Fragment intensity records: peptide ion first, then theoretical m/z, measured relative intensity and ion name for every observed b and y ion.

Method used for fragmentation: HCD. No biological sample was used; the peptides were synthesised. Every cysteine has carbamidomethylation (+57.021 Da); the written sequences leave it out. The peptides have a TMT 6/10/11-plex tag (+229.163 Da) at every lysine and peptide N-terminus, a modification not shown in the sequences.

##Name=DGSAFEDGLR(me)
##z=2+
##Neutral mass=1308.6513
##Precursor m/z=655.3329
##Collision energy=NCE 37
Product m/z|relative abundance|Ion
189.13|66.02|y1
302.22|2.00|y2
345.20|24.00|b1
359.24|100.00|y3
402.22|6.00|b2
474.27|8.00|y4
489.25|8.00|b3
560.29|16.00|b4
603.31|1.00|y5
707.36|6.00|b5
750.38|1.00|y6
836.40|3.00|b6
951.43|5.00|b7
965.47|2.00|y9
1008.45|2.00|b8
//

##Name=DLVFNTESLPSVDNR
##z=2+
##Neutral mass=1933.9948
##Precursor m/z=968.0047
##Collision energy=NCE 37
Product m/z|relative abundance|Ion
175.12|17.00|y1
289.16|100.00|y2
345.20|66.02|b1
404.19|6.00|y3
458.28|64.01|b2
503.26|2.00|y4
557.35|58.01|b3
559.28|1.00|y10(2+)
590.29|3.00|y5
687.34|29.00|y6
704.42|21.00|b4
800.43|6.00|y7
818.46|15.00|b5
887.46|16.00|y8
919.51|8.00|b6
1016.50|7.00|y9
1048.55|13.00|b7
1117.55|17.00|y10
1135.58|17.00|b8
1231.59|15.00|y11
1248.67|8.00|b9
1378.66|22.00|y12
1477.73|8.00|y13
1590.81|9.00|y14
1646.85|1.00|b13
1760.89|2.00|b14
//

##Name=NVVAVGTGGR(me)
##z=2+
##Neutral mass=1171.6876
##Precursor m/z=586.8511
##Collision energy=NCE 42
Product m/z|relative abundance|Ion
189.13|54.00|y1
246.16|3.00|y2
303.18|6.00|y3
344.21|100.00|b1
404.23|4.00|y4
443.28|58.01|b2
461.25|14.00|y5
542.35|36.01|b3
560.32|10.00|y6
613.39|41.99|b4
631.35|15.00|y7
712.46|7.00|b5
730.42|12.00|y8
769.48|5.00|b6
829.49|5.00|y9
984.57|2.00|b9
//

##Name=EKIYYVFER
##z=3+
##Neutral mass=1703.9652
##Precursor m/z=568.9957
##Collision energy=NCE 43
Product m/z|relative abundance|Ion
175.12|100.00|y1
226.12|3.00|y3(2+)
304.16|7.00|y2
358.74|23.00|b2(2+)
359.21|14.00|b1
415.28|30.00|b3(2+)
451.23|8.00|y3
496.81|64.01|b4(2+)
550.30|8.00|y4
578.34|47.00|b5(2+)
627.88|14.00|b6(2+)
673.89|5.00|y8(2+)
701.41|3.00|b7(2+)
713.36|8.00|y5
716.47|2.00|b2
765.93|3.00|b8(2+)
829.55|2.00|b3
876.43|8.00|y6
989.51|5.00|y7
992.62|2.00|b4
1155.68|1.00|b5
//

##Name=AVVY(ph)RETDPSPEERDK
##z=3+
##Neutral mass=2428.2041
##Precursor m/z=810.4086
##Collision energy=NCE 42
Product m/z|relative abundance|Ion
301.21|28.00|b1
324.21|7.00|y3(2+)
376.28|40.99|y1
388.73|16.00|y4(2+)
400.28|27.00|b2
449.74|3.00|b5(2+)
491.30|12.00|y2
499.34|22.00|b3
501.77|12.00|y6(2+)
514.26|1.00|b6(2+)
545.29|4.00|y7(2+)
564.79|4.00|b7(2+)
593.82|100.00|y8(2+)
622.30|49.00|b8(2+)
647.40|5.00|y3
714.34|4.00|b10(2+)
742.37|5.00|b4
776.45|9.00|y4
898.47|2.00|b5
1002.54|6.00|y6
1015.48|4.00|y14(2+)
1128.57|2.00|b7
1186.63|30.00|y8
1243.59|21.00|b8
//

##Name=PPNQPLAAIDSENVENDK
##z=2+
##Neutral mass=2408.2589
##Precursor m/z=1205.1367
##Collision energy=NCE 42
Product m/z|relative abundance|Ion
327.22|8.00|b1
376.28|100.00|y1
491.30|17.00|y2
538.32|40.99|b3
605.35|23.00|y3
666.38|60.99|b4
734.39|17.00|y4
763.43|5.00|b5
833.46|7.00|y5
876.51|16.00|b6
947.55|18.01|b7
1018.59|9.00|b8
1131.67|3.00|b9
1163.57|9.00|y8
1246.70|3.00|b10
1278.60|5.00|y9
1391.69|3.00|y10
1462.72|3.00|y11
//

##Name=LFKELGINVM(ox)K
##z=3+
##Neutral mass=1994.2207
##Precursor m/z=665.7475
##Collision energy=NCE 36
Product m/z|relative abundance|Ion
311.69|2.78|y3(2+)
343.25|26.39|b1
376.28|33.33|y1
424.29|11.11|b3(2+)
488.82|72.22|b4(2+)
490.32|11.11|b2
523.31|15.28|y2
545.36|50.00|b5(2+)
573.87|95.85|b6(2+)
622.38|8.33|y3
630.41|66.65|b7(2+)
687.43|100.00|b8(2+)
736.42|16.66|y4
736.97|38.89|b9(2+)
753.46|2.78|y9(2+)
810.48|5.55|b10(2+)
826.99|8.33|y10(2+)
847.58|2.78|b3
849.51|2.78|y5
906.53|8.33|y6
976.62|8.33|b4
1019.61|4.17|y7
1089.71|6.95|b5
1146.73|13.89|b6
1259.81|6.95|b7
1373.86|8.33|b8
1472.92|4.17|b9
1619.96|8.33|b10
//

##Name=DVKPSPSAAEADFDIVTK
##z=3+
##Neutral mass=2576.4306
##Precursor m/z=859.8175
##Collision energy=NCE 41
Product m/z|relative abundance|Ion
345.20|60.01|b1
376.28|95.02|y1
401.27|31.01|b3(2+)
444.27|37.01|b2
449.79|6.00|b4(2+)
477.32|100.00|y2
493.31|37.01|b5(2+)
541.83|7.00|b6(2+)
576.39|56.98|y3
585.35|66.02|b7(2+)
620.87|52.98|b8(2+)
656.39|43.99|b9(2+)
689.48|35.01|y4
720.91|35.01|b10(2+)
756.43|12.00|b11(2+)
801.52|30.00|b3
804.50|20.00|y5
813.94|29.00|b12(2+)
944.99|16.00|b14(2+)
951.57|11.00|y6
985.61|8.00|b5
1066.60|8.00|y7
1067.59|3.00|y16(2+)
1137.64|8.00|y8
1240.73|3.00|b8
//

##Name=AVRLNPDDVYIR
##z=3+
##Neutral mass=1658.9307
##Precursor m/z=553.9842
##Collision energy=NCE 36
Product m/z|relative abundance|Ion
175.12|44.12|y1
278.69|8.83|b3(2+)
288.20|5.88|y2
301.21|5.88|b1
392.26|5.88|b5(2+)
400.28|8.83|b2
439.22|11.77|y7(2+)
451.27|8.83|y3
498.30|26.46|b7(2+)
550.33|38.23|y4
555.81|100.00|b8(2+)
605.34|41.19|b9(2+)
665.36|26.46|y5
686.87|38.23|b10(2+)
743.42|8.83|b11(2+)
780.39|11.77|y6
877.44|29.42|y7
991.48|5.88|y8
1104.57|2.94|y9
1110.61|5.88|b8
1209.68|2.94|b9
1372.74|2.94|b10
//

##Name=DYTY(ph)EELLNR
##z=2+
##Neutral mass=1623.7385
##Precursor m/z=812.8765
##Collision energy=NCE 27
Product m/z|relative abundance|Ion
175.12|52.98|y1
289.16|36.01|y2
345.20|100.00|b1
402.25|28.00|y3
508.26|23.00|b2
515.33|42.99|y4
609.31|15.00|b3
644.37|23.00|y5
852.34|4.00|b4
981.38|18.99|b5
1110.42|30.00|b6
1117.49|10.00|y8
1223.51|20.00|b7
1280.56|21.00|y9
1336.59|14.00|b8
1450.63|12.00|b9
//

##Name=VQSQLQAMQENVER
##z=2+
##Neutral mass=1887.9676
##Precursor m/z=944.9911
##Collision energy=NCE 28
Product m/z|relative abundance|Ion
175.12|73.00|y1
304.16|10.00|y2
329.24|100.00|b1
403.23|9.00|y3
457.30|58.01|b2
517.27|45.00|y4
544.33|22.00|b3
646.32|12.00|y5
672.39|41.99|b4
774.37|14.00|y6
785.47|40.99|b5
905.41|15.00|y7
913.53|42.99|b6
976.45|30.00|y8
984.57|28.00|b7
1104.51|24.00|y9
1115.61|18.99|b8
1217.59|17.00|y10
1243.67|9.00|b9
1345.65|6.00|y11
1372.71|11.00|b10
1432.68|14.00|y12
1560.74|21.00|y13
1714.86|6.00|b13
//

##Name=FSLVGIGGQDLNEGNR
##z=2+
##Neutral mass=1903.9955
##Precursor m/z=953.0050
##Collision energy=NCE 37
Product m/z|relative abundance|Ion
175.12|33.01|y1
289.16|4.00|y2
346.18|52.98|y3
377.24|56.98|b1
464.27|97.02|b2
475.23|10.00|y4
577.35|98.00|b3
589.27|11.00|y5
676.42|60.01|b4
702.35|100.00|y6
733.44|66.99|b5
817.38|8.00|y7
846.53|27.00|b6
903.55|11.00|b7
945.44|3.00|y8
960.57|6.00|b8
1002.46|8.00|y9
1059.48|35.01|y10
1088.63|5.00|b9
1172.57|9.00|y11
1203.66|18.99|b10
1229.59|50.00|y12
1316.74|2.00|b11
1328.66|24.00|y13
1430.78|3.00|b12
1441.74|9.00|y14
1528.77|20.00|y15
1559.83|2.00|b13
1730.89|5.00|b15
//